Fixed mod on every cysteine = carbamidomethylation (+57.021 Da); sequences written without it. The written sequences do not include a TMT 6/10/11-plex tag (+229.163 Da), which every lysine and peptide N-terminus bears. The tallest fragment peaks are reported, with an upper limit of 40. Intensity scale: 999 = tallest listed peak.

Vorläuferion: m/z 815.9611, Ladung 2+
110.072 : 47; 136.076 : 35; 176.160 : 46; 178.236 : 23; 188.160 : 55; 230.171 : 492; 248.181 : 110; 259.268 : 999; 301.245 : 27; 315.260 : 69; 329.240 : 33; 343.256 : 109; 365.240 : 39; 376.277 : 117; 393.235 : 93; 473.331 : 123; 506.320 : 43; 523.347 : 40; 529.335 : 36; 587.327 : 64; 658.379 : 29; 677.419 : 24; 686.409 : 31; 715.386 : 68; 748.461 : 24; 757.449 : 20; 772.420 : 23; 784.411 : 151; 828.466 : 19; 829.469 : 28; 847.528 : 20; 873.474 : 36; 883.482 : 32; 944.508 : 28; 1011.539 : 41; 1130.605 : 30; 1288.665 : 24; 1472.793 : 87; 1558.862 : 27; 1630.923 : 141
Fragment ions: 376.277 is y1+, 473.331 is y2+, 677.419 is y4+, 748.461 is y5+, 847.528 is y6+, 393.235 is b1+, 506.320 is b2+, 784.411 is b4+, 883.482 is b5+, 1011.539 is b7+, 365.240 is a1+, 1630.923 is precursor+, 136.076 is immonium Y, 230.171 is cleaved tag
Proposed peptide: YIYDVAGFPK [0.90]
Modified residues: only the fixed ones
Molecular formula: C74[13C]8H121N13[15N]2O19
Theoretical neutral mass: 1629.9172 Da
Explained intensity: 39%
Species: Bacillus subtilis

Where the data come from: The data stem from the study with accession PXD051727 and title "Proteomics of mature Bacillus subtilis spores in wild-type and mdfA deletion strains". The sample analysed here came from Bacillus subtilis PY79. Sample details: strain: PY79; material: mature spores; extract: high pH reversed-phase peptide fraction; fraction: 6. Protease used: trypsin. Instrument | Orbitrap Fusion.